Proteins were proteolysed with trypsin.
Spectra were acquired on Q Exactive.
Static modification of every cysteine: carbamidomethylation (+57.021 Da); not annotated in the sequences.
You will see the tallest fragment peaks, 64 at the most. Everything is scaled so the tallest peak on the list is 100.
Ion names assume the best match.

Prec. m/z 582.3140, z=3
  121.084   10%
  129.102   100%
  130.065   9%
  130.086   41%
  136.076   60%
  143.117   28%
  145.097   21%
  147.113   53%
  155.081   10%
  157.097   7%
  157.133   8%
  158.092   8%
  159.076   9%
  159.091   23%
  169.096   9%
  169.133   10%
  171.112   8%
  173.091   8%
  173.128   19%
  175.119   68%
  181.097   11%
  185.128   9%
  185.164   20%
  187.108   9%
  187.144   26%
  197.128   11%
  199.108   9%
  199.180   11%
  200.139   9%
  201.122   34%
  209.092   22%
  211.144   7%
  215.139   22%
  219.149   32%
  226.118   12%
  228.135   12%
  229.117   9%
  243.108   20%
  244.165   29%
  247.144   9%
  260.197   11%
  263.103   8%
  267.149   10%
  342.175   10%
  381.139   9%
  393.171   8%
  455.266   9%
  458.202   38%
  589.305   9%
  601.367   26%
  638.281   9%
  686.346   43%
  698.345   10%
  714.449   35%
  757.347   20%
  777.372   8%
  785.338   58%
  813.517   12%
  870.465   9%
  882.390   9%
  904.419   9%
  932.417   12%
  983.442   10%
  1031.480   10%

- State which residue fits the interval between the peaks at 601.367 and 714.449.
  The difference is 113.082, which corresponds to leucine or isoleucine (L/I), residue mass 113.084.

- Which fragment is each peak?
  y1 +K	147.113
y2 +I	260.197
y4(2+) +QV	244.165
y5 +N	601.367
y6 +L	714.449
y7 +V	813.517
b4	458.202
b7 +PTE	785.338
b7(2+)	393.171
b8 +F	932.417
b9 +V	1031.480
y1-H2O	129.102
y1-NH3	130.086
b6-H2O	638.281
a7	757.347
a8	904.419
int(NQV)	342.175

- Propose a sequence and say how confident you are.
  DRGEPTEFVLNQVIK
Posterior probability: 0.99

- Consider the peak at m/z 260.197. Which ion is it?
  m/z 260.197 represents y2, namely the last 2 residues (IK), charge 1+.